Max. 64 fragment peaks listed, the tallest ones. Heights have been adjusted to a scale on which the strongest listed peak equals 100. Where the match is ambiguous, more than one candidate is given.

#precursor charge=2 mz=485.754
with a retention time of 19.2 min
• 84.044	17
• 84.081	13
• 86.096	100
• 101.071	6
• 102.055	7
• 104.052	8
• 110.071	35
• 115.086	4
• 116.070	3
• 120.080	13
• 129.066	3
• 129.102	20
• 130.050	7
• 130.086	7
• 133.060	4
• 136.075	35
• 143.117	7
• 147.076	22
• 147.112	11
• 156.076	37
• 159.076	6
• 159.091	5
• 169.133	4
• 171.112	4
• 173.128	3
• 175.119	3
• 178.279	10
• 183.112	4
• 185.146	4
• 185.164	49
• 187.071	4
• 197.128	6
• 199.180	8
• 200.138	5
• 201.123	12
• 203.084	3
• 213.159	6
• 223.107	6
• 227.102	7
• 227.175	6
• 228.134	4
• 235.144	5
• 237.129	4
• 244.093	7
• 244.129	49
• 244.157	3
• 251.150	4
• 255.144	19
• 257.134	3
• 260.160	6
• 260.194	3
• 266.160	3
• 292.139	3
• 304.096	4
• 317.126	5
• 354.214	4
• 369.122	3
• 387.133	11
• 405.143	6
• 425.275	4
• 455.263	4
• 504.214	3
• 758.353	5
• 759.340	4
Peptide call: VIDGMTVVH
Est. probability: 50%
Peak identities:
* 86.096 = immonium L/I
* 104.052 = immonium M
* 110.071 = immonium H
* 156.076 = y1
* 185.164 = a2
* 213.159 = b2
* 228.134 = y4(2+)
* 255.144 = y2
* 304.096 = int. DGM
* 354.214 = y3
* 405.143 = int. DGMT
* 455.263 = y4
* 758.353 = y7

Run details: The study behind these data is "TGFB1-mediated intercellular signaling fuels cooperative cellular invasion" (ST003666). Sample: Homo sapiens. Experimental condition: material: conditioned medium; strain: follower subpopulation. Proteolytic enzyme: trypsin. The peptide ions were fragmented by HCD; the mass spectrometer was Thermo Orbitrap Fusion Lumos Tribrid.